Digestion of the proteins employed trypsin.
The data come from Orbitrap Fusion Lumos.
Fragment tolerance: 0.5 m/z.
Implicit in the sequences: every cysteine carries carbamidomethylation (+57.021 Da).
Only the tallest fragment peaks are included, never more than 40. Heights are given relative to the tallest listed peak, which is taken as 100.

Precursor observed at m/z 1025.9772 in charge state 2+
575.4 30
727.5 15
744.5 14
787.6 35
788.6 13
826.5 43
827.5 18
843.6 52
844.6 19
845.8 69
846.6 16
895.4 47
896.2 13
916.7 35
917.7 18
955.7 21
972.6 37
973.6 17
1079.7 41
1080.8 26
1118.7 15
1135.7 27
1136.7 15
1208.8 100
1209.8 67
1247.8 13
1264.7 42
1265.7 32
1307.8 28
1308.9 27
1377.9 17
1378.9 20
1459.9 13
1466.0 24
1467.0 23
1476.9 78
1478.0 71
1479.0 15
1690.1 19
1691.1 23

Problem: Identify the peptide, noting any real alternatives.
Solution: EDNNLSAVEYELVNVVDE, 99%

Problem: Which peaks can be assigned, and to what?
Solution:
y10 1208.8
b13 1476.9
b13 isotope 1478.0
y10 isotope 1209.8
b8 843.6
b8-NH3 826.5
b11 1264.7
y9 1079.7
b9 972.6
y8 916.7
y7 787.6
b11 isotope 1265.7
y5 575.4
y11 1307.8
b10 1135.7
y11 isotope 1308.9
y9 isotope 1080.8
y13 1466.0
b15 isotope 1691.1
y13 isotope 1467.0
b9-NH3 955.7
y12 1378.9
b8 isotope 844.6
b15 1690.1
y8 isotope 917.7
b8-NH3 isotope 827.5
b9 isotope 973.6
b12 1377.9
b10-NH3 1118.7
b7-NH3 727.5
b10 isotope 1136.7
b7 744.5
b11-NH3 1247.8
y7 isotope 788.6
b13-NH3 1459.9

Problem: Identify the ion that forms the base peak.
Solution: The m/z 1208.8 peak is y10, meaning the last 10 residues (EYELVNVVDE), charge 1+.

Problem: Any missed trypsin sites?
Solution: No missed cleavages.

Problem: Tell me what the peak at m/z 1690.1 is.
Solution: The ion b15 gives the peak at m/z 1690.1; it corresponds to the first 15 residues (EDNNLSAVEYELVNV), charge 1+.